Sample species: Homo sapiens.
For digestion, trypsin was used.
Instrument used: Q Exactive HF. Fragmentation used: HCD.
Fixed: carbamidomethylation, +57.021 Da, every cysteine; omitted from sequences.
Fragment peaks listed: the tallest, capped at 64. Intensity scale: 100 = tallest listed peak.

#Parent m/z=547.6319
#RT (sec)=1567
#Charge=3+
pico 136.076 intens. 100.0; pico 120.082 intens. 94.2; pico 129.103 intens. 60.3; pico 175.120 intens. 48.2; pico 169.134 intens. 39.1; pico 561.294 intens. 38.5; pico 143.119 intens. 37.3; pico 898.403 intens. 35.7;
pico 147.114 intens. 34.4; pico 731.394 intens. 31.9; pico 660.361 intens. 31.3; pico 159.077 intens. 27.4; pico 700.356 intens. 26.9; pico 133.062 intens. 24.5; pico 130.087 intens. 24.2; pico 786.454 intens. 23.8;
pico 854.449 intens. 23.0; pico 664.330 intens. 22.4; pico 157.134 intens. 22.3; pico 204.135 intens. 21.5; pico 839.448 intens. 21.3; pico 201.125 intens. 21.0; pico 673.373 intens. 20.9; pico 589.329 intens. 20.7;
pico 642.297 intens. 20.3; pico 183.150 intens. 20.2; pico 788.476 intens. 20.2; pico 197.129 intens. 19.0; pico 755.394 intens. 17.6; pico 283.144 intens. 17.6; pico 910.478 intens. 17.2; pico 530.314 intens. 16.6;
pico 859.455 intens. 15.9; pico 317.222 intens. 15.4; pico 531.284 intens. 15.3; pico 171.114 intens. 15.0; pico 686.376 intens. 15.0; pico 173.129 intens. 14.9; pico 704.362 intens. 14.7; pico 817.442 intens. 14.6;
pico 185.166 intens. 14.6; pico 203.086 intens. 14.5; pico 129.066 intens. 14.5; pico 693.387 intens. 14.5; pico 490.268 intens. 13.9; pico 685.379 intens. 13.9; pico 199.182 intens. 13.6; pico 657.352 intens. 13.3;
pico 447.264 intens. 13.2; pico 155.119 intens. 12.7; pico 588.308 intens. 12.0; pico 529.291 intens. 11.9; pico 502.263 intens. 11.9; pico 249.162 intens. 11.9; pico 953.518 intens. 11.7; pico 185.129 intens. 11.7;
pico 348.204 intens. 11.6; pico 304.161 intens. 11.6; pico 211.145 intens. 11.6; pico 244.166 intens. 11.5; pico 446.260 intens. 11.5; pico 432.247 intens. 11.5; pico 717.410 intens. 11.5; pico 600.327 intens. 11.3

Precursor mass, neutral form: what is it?
Neutral mass = 3 × (m/z − 1.00728) = 1639.874 Da.

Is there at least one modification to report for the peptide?
Nope.

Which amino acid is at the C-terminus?
Lysine [K].

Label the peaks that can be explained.
* 129.103 = y1-H2O
* 130.087 = y1-NH3
* 136.076 = imm(Y)
* 147.114 = y1
* 183.150 = a2
* 204.135 = y2
* 211.145 = b2
* 317.222 = y3
* 348.204 = b3
* 446.260 = y4
* 447.264 = b4
* 530.314 = b5-H2O
* 561.294 = y5
* 660.361 = y6
* 731.394 = y7
* 839.448 = b8
* 859.455 = y9
* 910.478 = b9

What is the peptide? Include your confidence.
PLHVTYAGAAVDELGK
Confidence: 99%

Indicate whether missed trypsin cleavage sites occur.
It has none.

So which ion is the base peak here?
Peak at m/z 136.076, assigned imm(Y): the immonium ion of tyrosine.